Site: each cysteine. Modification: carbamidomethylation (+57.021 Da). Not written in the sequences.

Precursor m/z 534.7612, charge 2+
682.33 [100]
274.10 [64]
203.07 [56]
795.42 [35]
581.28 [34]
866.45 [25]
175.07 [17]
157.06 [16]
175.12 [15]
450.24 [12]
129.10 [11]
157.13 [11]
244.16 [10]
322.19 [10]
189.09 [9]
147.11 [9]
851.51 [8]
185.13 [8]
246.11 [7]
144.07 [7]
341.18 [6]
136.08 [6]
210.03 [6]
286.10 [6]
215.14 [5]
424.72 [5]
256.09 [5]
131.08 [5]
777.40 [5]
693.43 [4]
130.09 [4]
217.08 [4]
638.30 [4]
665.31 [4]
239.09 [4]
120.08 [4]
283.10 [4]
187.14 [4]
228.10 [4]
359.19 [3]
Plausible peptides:
1) SDALTMQFR: 99%
PTMs: none
Elemental formula: C45H73N13O15S
Error: +0.8 ppm
Matched intensity: 76%
Backbone bonds with an ion: 7 of 8
Measured neutral mass: 1067.508 Da
Order not fixed by the main ion series: S1-D2
Peak identities:
682.33 [100] [y5]
274.10 [64] [b3]
203.07 [56] [b2]
795.42 [35] [y6]
581.28 [34] [y4]
866.45 [25] [y7]
175.07 [17] [a2]
157.06 [16] [?]
175.12 [15] [y1]
450.24 [12] [y3]
129.10 [11] [?]
157.13 [11] [AL-CO internal]
244.16 [10] [?]
322.19 [10] [y2]
189.09 [9] [?]
147.11 [9] [?]
851.51 [8] [?]
185.13 [8] [AL internal]
246.11 [7] [a3]
144.07 [7] [?]
341.18 [6] [?]
136.08 [6] [?]
210.03 [6] [?]
286.10 [6] [?]
215.14 [5] [LT internal]
424.72 [5] [y7-H2O++]
256.09 [5] [b3-H2O]
131.08 [5] [?]
777.40 [5] [y6-H2O]
693.43 [4] [?]
130.09 [4] [?]
217.08 [4] [?]
638.30 [4] [?]
665.31 [4] [y5-NH3]
239.09 [4] [?]
120.08 [4] [imm. F]
283.10 [4] [?]
187.14 [4] [LT-CO internal]
228.10 [4] [?]
359.19 [3] [?]

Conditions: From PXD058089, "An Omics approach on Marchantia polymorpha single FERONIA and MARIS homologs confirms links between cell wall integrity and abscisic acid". Species sampled: Marchantia polymorpha. The sample: run type: fraction series; material: thallus with rhizoids; pooled conditions: Tak-1, Tak-2, Mpfer-1, Mpmri-1; extract: strong cation exchange fractionation; fraction: SCX fraction 5. Enzyme: trypsin. The spectra come from Q Exactive Plus, and fragmentation was by HCD.